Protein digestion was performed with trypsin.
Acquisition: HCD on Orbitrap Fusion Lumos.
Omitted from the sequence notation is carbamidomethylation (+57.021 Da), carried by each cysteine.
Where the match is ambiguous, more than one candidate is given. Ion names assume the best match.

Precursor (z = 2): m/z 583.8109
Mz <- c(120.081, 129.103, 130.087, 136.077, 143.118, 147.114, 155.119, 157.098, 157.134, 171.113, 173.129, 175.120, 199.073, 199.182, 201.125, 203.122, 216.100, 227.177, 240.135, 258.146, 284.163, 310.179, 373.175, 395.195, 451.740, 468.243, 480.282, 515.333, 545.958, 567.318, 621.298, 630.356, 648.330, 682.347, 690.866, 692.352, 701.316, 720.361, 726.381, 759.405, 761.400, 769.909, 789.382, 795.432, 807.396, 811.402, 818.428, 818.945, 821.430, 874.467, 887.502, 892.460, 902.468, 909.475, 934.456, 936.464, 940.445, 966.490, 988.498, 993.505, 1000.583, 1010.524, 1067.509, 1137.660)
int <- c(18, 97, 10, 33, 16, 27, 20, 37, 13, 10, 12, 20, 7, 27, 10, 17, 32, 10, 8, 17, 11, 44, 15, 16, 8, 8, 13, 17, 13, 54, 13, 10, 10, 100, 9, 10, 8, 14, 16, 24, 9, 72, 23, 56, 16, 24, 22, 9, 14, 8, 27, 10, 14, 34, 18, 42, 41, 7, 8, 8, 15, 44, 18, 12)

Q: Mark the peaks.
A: 129.10 a2, 130.09 y1-NH3, 136.08 imm Y, 143.12 GI-CO internal, 147.11 y1, 157.10 b2, 171.11 GI internal, 173.13 VT-CO internal, 201.13 VT internal, 216.10 TN internal, 240.14 b3-H2O, 258.15 b3, 284.16 y5++, 310.18 y2, 373.18 IN(deam)SG internal, 480.28 y4, 567.32 y5, 682.35 y6, 795.43 y7, 909.48 y8, 993.51 y9-NH3, 1010.52 y9

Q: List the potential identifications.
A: GVTNIN(deam)SGIYK, probability 99%

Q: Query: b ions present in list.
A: b2 and b3.

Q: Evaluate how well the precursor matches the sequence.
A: The calculated m/z comes out at 583.8062, for an error of +8.0 ppm.

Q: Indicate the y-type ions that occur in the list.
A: y1, y2, y4, y5, y6, y7, y8 and y9.

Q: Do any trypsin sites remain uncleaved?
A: Missed sites: 0.